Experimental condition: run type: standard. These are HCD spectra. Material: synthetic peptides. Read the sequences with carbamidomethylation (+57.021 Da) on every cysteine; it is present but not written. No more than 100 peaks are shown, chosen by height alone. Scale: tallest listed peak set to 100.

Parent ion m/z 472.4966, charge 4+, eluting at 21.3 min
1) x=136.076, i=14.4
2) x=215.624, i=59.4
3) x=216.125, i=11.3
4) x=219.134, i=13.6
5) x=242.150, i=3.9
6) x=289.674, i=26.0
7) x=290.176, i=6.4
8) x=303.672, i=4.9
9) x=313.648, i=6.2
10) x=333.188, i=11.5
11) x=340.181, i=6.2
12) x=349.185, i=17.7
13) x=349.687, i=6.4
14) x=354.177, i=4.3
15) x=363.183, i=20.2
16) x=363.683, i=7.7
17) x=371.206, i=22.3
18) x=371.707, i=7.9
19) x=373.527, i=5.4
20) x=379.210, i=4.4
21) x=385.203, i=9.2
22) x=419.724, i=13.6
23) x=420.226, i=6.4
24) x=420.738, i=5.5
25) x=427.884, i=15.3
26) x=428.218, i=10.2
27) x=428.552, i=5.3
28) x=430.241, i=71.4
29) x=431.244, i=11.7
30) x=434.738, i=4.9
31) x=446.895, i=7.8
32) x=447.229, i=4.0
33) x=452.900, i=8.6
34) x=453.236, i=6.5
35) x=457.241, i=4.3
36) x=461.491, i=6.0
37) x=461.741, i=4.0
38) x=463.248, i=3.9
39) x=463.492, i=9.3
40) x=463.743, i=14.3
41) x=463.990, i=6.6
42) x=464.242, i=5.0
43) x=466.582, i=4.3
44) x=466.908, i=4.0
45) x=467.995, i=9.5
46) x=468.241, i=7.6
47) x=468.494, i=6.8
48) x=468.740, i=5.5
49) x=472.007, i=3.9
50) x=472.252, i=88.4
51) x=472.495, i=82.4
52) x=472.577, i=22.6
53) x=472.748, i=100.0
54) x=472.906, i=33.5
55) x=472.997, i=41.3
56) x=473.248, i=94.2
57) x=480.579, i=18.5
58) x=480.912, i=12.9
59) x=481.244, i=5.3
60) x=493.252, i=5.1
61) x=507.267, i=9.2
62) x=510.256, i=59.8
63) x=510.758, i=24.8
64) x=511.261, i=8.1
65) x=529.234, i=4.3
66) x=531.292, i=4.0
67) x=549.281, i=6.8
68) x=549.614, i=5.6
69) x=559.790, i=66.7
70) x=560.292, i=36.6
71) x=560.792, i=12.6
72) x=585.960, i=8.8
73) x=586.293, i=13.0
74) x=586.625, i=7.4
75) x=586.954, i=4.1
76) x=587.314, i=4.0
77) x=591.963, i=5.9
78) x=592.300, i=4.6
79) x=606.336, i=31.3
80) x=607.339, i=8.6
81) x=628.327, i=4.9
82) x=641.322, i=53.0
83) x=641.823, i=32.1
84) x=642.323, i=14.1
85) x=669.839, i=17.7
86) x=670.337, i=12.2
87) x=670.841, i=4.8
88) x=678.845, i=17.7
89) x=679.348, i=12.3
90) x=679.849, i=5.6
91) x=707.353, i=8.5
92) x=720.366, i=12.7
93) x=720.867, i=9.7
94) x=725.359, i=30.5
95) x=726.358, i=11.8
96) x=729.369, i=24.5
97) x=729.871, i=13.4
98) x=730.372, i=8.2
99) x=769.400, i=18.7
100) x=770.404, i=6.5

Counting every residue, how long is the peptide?
17 residues in total.

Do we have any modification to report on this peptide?
No modifications to list.

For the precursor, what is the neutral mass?
1885.957 Da, which is the difference m/z − 1.00728 multiplied by 4.

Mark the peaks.
m/z 333.188: y_3
m/z 430.241: y_4
m/z 215.624: y_4^2+
m/z 531.292: y_5
m/z 510.256: y_9^2+
m/z 559.790: y_10^2+
m/z 373.527: y_10^3+
m/z 641.322: y_11^2+
m/z 427.884: y_11^3+
m/z 549.281: y_15^3+
m/z 591.963: y_16^3+
m/z 242.150: b_2
m/z 379.210: b_3
m/z 507.267: b_5
m/z 606.336: b_6
m/z 303.672: b_6^2+
m/z 769.400: b_7
m/z 385.203: b_7^2+
m/z 434.738: b_8^2+
m/z 628.327: b_11^2+
m/z 678.845: b_12^2+
m/z 452.900: b_12^3+
m/z 729.369: b_13^2+
m/z 669.839: b_12-H2O^2+
m/z 720.366: b_13-H2O^2+
m/z 467.995: precursor-H2O^4+
m/z 468.241: precursor-NH3^4+
m/z 472.495: precursor^4+
m/z 136.076: imm(Y)
m/z 216.125: y_4^2+ isotope
m/z 428.218: y_11^3+ isotope
m/z 428.552: y_11^3+ 2nd isotope
m/z 431.244: y_4 isotope
m/z 453.236: b_12^3+ isotope
m/z 468.494: precursor-NH3^4+ isotope
m/z 468.740: precursor-NH3^4+ 2nd isotope
m/z 472.748: precursor^4+ isotope
m/z 472.997: precursor^4+ 2nd isotope
m/z 510.758: y_9^2+ isotope
m/z 511.261: y_9^2+ 2nd isotope
m/z 549.614: y_15^3+ isotope
m/z 560.292: y_10^2+ isotope
m/z 560.792: y_10^2+ 2nd isotope
m/z 592.300: y_16^3+ isotope
m/z 607.339: b_6 isotope
m/z 641.823: y_11^2+ isotope
m/z 642.323: y_11^2+ 2nd isotope
m/z 670.337: b_12-H2O^2+ isotope
m/z 670.841: b_12-H2O^2+ 2nd isotope
m/z 679.348: b_12^2+ isotope
m/z 679.849: b_12^2+ 2nd isotope
m/z 720.867: b_13-H2O^2+ isotope
m/z 729.871: b_13^2+ isotope
m/z 730.372: b_13^2+ 2nd isotope
m/z 770.404: b_7 isotope

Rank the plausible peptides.
LQHAGVYVCRATTPGTR, 99%

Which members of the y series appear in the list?
y3, y4, y5, y9, y10, y11, y15 and y16.

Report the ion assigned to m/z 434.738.
The peak at m/z 434.738 belongs to b_8^2+, i.e. the first 8 residues (LQHAGVYV), charge 2+.

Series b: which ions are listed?
b2, b3, b5, b6, b7, b8, b11, b12 and b13.

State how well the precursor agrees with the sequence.
The deviation from the calculated m/z of 472.4968 is -0.4 ppm.